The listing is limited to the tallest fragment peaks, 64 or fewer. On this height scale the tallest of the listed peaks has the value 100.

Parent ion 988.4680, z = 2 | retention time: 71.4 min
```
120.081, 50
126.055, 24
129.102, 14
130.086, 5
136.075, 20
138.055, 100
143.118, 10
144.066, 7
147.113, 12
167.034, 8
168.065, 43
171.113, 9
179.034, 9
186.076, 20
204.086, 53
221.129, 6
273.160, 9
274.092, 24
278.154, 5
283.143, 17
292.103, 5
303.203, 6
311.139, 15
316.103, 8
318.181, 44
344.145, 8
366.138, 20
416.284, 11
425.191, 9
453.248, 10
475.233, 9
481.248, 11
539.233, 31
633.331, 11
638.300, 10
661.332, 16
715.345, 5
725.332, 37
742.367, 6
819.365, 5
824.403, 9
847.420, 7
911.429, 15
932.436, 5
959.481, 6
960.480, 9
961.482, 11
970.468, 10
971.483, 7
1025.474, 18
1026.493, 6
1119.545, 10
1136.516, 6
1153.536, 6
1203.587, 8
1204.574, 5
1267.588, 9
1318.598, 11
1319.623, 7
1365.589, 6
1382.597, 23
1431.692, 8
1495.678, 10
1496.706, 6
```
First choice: GIFYLDNQNSVSVNM[+15.9949]MK
Certainty: 90%
Lower-ranked matches: GIFYLDNQNSVSVNMM[+15.9949]K 5%
Modifications: oxidation on M15
Formula: C85H134N22O28S2
Calculated mass: 1974.9179 Da
Precursor error: +1.8 ppm
Explained intensity: 46%
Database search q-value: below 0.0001
From protein: Serpin domain-containing protein (serpinf2a, A0A8C4DNB5)
Residues: 237-253
Species: Dicentrarchus labrax
Stretches of unproven order: G1-I2
Matched peaks for the first candidate: 120.081 immonium F | 129.102 y1-H2O | 130.086 y1-NH3 | 136.075 immonium Y | 143.118 a2 | 147.113 y1 | 171.113 b2 | 278.154 y2 | 318.181 b3 | 425.191 y3 | 453.248 a4 | 475.233 y4-CH4SO | 481.248 b4 | 539.233 y4 | 638.300 y5 | 661.332 y6-CH4SO | 725.332 y6 | 824.403 y7 | 911.429 y8 | 961.482 y9-CH4SO | 1025.474 y9 | 1136.516 y10-NH3 | 1153.536 y10 | 1203.587 y11-CH4SO | 1267.588 y11 | 1365.589 y12-NH3 | 1382.597 y12 | 1431.692 y13-CH4SO | 1495.678 y13

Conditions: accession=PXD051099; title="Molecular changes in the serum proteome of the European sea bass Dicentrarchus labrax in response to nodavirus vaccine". Origin (species): Dicentrarchus labrax. The study characterises the serum proteome of European sea bass by shotgun proteomics and compares serum from fish vaccinated against red-spotted grouper nervous necrosis nodavirus (RGNNV) with serum from unvaccinated fish. Protease: trypsin. Run on Orbitrap Exploris 480.